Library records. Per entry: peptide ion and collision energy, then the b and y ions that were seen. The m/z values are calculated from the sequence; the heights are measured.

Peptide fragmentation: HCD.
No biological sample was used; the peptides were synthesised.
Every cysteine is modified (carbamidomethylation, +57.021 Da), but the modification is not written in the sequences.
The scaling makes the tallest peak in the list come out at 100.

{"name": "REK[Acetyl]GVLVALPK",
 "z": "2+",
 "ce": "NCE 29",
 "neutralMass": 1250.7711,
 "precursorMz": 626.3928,
 "peakList": [[147.113,6,"y1"],[244.166,100,"y2"],[357.250,8,"y3"],[363.219,6,"b6^2"],[412.753,19,"b7^2"],[428.287,4,"y4"],[448.272,14,"b8^2"],[504.814,1,"b9^2"],[612.346,4,"b5"],[725.430,13,"b6"],[824.499,12,"b7"],[895.536,38,"b8"],[1008.620,95,"b9"]]}

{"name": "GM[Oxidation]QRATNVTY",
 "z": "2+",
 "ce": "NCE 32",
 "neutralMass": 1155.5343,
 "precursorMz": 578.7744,
 "peakList": [[182.081,77,"y1"],[205.064,4,"b2"],[283.129,84,"y2"],[388.179,14,"b7^2"],[437.714,16,"b8^2"],[488.237,18,"b9^2"],[489.224,7,"b4"],[560.261,8,"b5"],[661.309,18,"b6"],[775.352,100,"b7"],[874.420,76,"b8"],[952.485,5,"y8"],[975.468,16,"b9"]]}

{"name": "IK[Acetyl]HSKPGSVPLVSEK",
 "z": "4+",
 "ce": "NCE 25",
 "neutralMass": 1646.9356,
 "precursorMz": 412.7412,
 "peakList": [[147.113,13,"y1"],[231.632,4,"y4^2"],[276.155,8,"y2"],[284.197,11,"b2"],[318.695,2,"b5^2"],[326.191,2,"b9^3"],[336.700,73,"y6^2"],[358.542,11,"b10^3"],[363.187,57,"y3"],[421.256,7,"b3"],[439.248,15,"b8^2"],[462.256,83,"y4"],[488.782,100,"b9^2"],[508.288,4,"b4"],[537.309,21,"b10^2"],[575.340,28,"y5"],[593.851,35,"b11^2"],[636.383,3,"b5"],[672.393,27,"y6"],[733.436,2,"b6"],[790.457,1,"b7"],[877.489,2,"b8"],[976.557,2,"b9"]]}

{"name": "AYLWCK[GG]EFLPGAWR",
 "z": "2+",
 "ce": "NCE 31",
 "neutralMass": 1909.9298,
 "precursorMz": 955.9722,
 "peakList": [[175.119,7,"y1"],[235.108,22,"b2"],[348.192,17,"b3"],[361.198,7,"y2"],[432.235,2,"y3"],[489.257,7,"y4"],[534.271,6,"b4"],[586.310,100,"y5"],[609.325,2,"y9^2"],[689.340,10,"y10^2"],[694.302,3,"b5"],[699.394,21,"y6"],[782.380,15,"y11^2"],[838.922,5,"y12^2"],[846.462,23,"y7"],[920.454,1,"y13^2"],[936.440,3,"b6"],[975.505,27,"y8"],[1065.482,3,"b7"],[1212.551,3,"b8"],[1217.643,19,"y9"],[1325.635,7,"b9"],[1377.673,26,"y10"],[1563.753,11,"y11"],[1676.837,2,"y12"]]}

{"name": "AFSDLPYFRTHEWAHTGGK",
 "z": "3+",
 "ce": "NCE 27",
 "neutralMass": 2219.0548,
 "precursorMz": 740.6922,
 "peakList": [[147.113,5,"y1"],[219.113,22,"b2"],[261.156,3,"y3"],[306.145,4,"b3"],[362.203,6,"y4"],[421.172,12,"b4"],[499.262,4,"y5"],[534.256,4,"b5"],[570.299,4,"y6"],[640.318,4,"y11^2"],[668.328,5,"b11^2"],[756.379,5,"y7"],[795.384,11,"y13^2"],[843.910,100,"y14^2"],[885.421,3,"y8"],[900.452,31,"y15^2"],[957.966,13,"y16^2"],[1001.482,57,"y17^2"]]}

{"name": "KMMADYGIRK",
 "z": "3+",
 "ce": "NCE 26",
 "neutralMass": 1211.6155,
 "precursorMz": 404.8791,
 "peakList": [[147.113,7,"y1"],[208.653,1,"y3^2"],[237.163,11,"y4^2"],[260.143,5,"b2"],[303.214,7,"y2"],[318.695,100,"y5^2"],[376.208,6,"y6^2"],[391.183,5,"b3"],[411.727,10,"y7^2"],[416.298,15,"y3"],[462.220,6,"b4"],[473.319,85,"y4"],[477.247,42,"y8^2"],[533.762,4,"b9^2"],[542.768,57,"y9^2"],[577.247,50,"b5"],[636.383,29,"y5"],[751.410,20,"y6"],[797.332,1,"b7"],[822.447,42,"y7"],[953.487,9,"y8"]]}